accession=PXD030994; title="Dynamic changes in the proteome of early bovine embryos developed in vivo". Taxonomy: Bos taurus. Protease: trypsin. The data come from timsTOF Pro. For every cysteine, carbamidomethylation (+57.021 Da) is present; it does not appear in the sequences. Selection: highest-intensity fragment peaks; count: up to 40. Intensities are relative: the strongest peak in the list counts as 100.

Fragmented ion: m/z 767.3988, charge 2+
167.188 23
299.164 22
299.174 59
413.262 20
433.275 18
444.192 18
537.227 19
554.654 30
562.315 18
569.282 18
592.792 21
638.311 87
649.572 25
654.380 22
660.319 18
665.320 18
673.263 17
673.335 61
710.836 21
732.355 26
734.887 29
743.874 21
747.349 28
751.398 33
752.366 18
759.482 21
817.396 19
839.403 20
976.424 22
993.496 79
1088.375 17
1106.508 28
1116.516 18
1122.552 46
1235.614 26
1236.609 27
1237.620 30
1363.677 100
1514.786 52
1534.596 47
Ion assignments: y5 = 638.311 | y6 = 751.398 | y8 = 993.496 | y9 = 1122.552 | y10 = 1235.614 | y11 = 1363.677 | b3 = 299.174 | y11-18^2+ = 673.335 | y10 iso1 = 1236.609 | y10 iso2 = 1237.620
Rank 1: AVQLENQLENFTK (0.99)
Mods: none | Molecular formula: C67H108N18O23 | Error: -0.3 ppm | Intensity explained: 44% | Bonds covered: 6 of 12 | From protein: Mitofusin 1 (MFN1, F1MPL1) | Protein positions: 719-731 | Precursor neutral mass: 1532.783 Da | Order taken from the database: A1-V2, N6-Q7, E9-K13